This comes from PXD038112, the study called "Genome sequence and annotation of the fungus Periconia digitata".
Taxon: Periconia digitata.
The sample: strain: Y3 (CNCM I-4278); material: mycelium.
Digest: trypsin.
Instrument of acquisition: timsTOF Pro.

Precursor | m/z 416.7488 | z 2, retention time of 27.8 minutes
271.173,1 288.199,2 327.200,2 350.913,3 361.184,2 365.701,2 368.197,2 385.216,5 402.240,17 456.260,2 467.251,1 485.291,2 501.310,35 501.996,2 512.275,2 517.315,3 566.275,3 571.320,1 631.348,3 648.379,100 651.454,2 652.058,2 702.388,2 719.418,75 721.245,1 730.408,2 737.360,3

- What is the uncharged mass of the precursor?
  With 1.00728 as the proton mass, (m/z − 1.00728) × 2 = 831.483 Da.

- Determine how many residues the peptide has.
  7 residues.

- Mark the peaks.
  y5 648.38
y6 719.42
y4 501.31
y3 402.24
y3-NH3 385.22
y5-NH3 631.35
y6-NH3 702.39
internal FVN 361.18
y2 288.20
internal VNL 327.20
y2-NH3 271.17

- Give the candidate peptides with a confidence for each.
  LAFVNLR, probability 99%